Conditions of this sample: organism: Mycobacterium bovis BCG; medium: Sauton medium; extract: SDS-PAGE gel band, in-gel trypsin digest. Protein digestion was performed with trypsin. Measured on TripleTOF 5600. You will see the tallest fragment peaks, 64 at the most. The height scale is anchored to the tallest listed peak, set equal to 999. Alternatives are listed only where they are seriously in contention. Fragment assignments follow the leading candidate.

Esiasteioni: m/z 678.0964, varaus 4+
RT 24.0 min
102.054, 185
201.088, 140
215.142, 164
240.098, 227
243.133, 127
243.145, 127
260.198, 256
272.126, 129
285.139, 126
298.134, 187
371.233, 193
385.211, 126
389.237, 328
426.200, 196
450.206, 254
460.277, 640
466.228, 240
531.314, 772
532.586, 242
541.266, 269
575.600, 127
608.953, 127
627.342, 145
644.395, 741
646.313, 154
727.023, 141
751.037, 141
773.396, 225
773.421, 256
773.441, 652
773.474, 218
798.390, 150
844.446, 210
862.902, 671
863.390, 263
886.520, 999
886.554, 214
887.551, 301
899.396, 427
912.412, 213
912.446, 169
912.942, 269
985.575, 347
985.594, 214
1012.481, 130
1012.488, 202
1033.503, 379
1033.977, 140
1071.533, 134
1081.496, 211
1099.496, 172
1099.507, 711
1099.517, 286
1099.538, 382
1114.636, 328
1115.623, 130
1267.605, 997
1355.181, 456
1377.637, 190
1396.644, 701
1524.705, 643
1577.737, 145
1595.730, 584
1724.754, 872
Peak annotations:
* 260.198 = y2 +LK
* 389.237 = y3 +E
* 460.277 = y4 +A
* 531.314 = y5 +A
* 644.395 = y6 +L
* 773.441 = y7 +E
* 886.520 = y8 +L
* 985.594 = y9 +V
* 1114.636 = y10 +E
* 285.139 = b2 +HF
* 899.396 = b7
* 450.206 = b7 2+
* 1012.488 = b8 +L
* 1099.517 = b9 +S
* 1267.605 = b11 +PA
* 1396.644 = b12 +E
* 466.228 = b12 3+
* 1524.705 = b13 +Q
* 1595.730 = b14 +A
* 798.390 = b14 2+
* 532.586 = b14 3+
* 1724.754 = b15 +E
* 862.902 = b15 2+
* 575.600 = b15 3+
* 912.446 = b16 2+ +V
* 646.313 = b17 3+ +L
* 1033.503 = b18 2+ +E
* 727.023 = b19 3+ +L
* 371.233 = y3-H2O
* 1081.496 = b9-H2O
* 541.266 = b9-H2O 2+
* 1577.737 = b14-H2O
* 1071.533 = a9
* 1355.181 = parent 2+
* 201.088 = internal-AE
* 215.142 = internal-LE-CO
* 243.133 = internal-LE
* 272.126 = internal-AAE
* 298.134 = internal-PAE
* 385.211 = internal-ELAA
* 426.200 = internal-PAEQ
* 102.054 = Imm-E
* 863.390 = b15 2+ iso1
* 912.942 = b16 2+ iso1
* 1115.623 = y10 iso1
Sequences that fit:
* HFLRDDDLSPAEQAEVLELAAELK (99%)
PTMs: none
Molecular formula: C119H189N31O41
Calculated mass: 2708.3657 Da
Error: -3.4 ppm
Bond coverage: 16 of 23
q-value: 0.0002
Order taken from the database: H1-F2, L3-D7, P10-A11, L23-K24